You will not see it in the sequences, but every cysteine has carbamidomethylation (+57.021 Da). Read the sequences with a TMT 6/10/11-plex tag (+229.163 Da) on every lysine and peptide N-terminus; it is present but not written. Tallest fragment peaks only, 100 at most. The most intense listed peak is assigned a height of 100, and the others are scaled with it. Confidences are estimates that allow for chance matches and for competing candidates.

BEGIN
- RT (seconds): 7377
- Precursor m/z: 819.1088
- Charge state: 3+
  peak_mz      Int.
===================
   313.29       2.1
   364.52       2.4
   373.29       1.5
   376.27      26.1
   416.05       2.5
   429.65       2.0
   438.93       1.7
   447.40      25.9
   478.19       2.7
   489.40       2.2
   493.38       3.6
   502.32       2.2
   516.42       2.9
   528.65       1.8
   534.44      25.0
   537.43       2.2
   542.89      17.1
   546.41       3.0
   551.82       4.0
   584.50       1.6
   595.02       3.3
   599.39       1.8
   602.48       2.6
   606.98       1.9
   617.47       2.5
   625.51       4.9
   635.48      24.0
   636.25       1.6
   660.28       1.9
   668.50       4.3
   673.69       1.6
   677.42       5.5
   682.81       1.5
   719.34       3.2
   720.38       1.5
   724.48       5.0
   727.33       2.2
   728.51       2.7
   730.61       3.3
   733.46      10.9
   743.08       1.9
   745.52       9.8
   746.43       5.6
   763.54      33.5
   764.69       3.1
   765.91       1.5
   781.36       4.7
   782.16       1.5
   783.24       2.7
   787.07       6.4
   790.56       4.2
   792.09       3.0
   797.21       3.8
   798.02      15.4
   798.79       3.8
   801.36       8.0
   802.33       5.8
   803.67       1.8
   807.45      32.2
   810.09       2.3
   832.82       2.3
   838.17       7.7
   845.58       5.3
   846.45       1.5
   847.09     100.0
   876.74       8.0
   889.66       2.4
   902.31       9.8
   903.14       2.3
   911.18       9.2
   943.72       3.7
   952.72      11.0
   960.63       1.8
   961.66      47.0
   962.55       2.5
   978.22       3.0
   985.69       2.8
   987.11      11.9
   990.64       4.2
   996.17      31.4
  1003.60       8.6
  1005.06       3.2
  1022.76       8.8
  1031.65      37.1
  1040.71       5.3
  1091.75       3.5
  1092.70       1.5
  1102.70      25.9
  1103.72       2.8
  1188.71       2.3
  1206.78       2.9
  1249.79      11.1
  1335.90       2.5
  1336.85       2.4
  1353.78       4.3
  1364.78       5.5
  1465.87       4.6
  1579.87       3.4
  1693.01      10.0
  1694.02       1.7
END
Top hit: TGTLQDGTVFDTNIQTSAK [0.99]
Mods: only the fixed ones | Elemental formula: C100[13C]8H177N25[15N]2O37 | Calculated mass: 2454.3008 Da | Matched intensity: 74% | Cleavages seen: 15 of 18 | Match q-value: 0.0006 | Source protein: Peptidyl-prolyl cis-trans isomerase FKBP3 (FKBP3, Q00688) | Organism: Homo sapiens | Residues whose order the peaks leave open: T1-T3, G7-T8
What each peak is: 376.27: y1; 447.40: y2; 489.40: b3; 516.42: y3-H2O; 534.44: y3; 542.89: b9-H2O²⁺; 546.41: y8²⁺; 602.48: b4; 617.47: y4-H2O; 625.51: b10²⁺; 635.48: y4; 677.42: y10²⁺; 724.48: b12-H2O²⁺; 730.61: b5; 733.46: b12²⁺; 745.52: y5-H2O; 746.43: y5-H2O M+1; 763.54: y5; 764.69: y5 M+1; 790.56: b13²⁺; 845.58: b6; 846.45: b6 M+1; 847.09: b14²⁺; 876.74: y6; 902.31: b15-H2O²⁺; 911.18: b15²⁺; 952.72: b16-H2O²⁺; 961.66: b16²⁺; 985.69: b8-H2O; 990.64: y7; 996.17: b17-H2O²⁺; 1003.60: b8; 1005.06: b17²⁺; 1031.65: b18-H2O²⁺; 1040.71: b18²⁺; 1091.75: y8; 1092.70: y8 M+1; 1102.70: b9; 1103.72: b9 M+1; 1188.71: y9-H2O; 1206.78: y9; 1249.79: b10; 1353.78: y10; 1364.78: b11; 1465.87: b12; 1579.87: b13; 1693.01: b14; 1694.02: b14 M+1

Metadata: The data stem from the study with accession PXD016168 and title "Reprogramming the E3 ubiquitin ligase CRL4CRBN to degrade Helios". The specimen is from Homo sapiens. Experimental condition: run type: fraction series; strain: Jurkat; material: cells; health: T-cell acute lymphoblastic leukemia cell line; time: 4 hours; tmt channels: vehicle (DMSO) x3, ALV1 1 µM, ALV2 1 µM; fraction: 20. Cleavage enzyme: trypsin. Instrument and fragmentation method: Orbitrap Fusion Lumos, CID. Fragments were measured at unit resolution, so match them within 0.5 m/z.